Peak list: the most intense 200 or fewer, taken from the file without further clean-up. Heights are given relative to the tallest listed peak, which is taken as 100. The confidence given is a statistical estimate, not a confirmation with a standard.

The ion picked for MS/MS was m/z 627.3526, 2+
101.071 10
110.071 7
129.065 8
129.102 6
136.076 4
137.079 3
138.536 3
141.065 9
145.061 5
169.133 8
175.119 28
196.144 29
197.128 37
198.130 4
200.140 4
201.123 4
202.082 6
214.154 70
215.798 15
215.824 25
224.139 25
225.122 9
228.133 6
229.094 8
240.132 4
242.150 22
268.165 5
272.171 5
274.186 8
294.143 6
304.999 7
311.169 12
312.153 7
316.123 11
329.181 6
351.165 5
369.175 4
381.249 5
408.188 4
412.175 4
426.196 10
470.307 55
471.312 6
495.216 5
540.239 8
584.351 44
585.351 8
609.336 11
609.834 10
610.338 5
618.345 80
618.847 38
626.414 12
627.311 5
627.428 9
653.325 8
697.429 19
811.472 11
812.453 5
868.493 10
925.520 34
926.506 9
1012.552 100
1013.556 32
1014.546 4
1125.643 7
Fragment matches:
175.119 → y1 +R
274.186 → y2 +V
470.307 → y4 +PV
584.351 → y5 +N
697.429 → y6 +I
811.472 → y7 +N
868.493 → y8 +G
925.520 → y9 +G
1012.552 → y10 +S
1125.643 → y11 +L
242.150 → b2 +QL
329.181 → b3 +S
224.139 → b2-H2O
225.122 → b2-NH3
311.169 → b3-H2O
312.153 → b3-NH3
369.175 → b4-NH3
426.196 → b5-NH3
540.239 → b6-NH3
653.325 → b7-NH3
101.071 → a1
214.154 → a2
618.345 → prec-H2O^2
145.061 → int. SG
169.133 → int. PV-CO
197.128 → int. PV
200.140 → int. NI-CO
201.123 → int. LS
202.082 → int. SGG
228.133 → int. NI
229.094 → int. GGN
316.123 → int. SGGN
198.130 → int. PV 13C
471.312 → y4 13C
585.351 → y5 13C
618.847 → prec-H2O^2 13C
1013.556 → y10 13C
Possible identities:
- QLSGGNINPVVR - 99%
Mods: none
Elemental formula: C53H92N18O17
Cleavages seen: 10 of 11
Residues whose order the peaks leave open: P9-V10

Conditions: enzyme=trypsin. Instrument and fragmentation method: Q Exactive HF-X, HCD.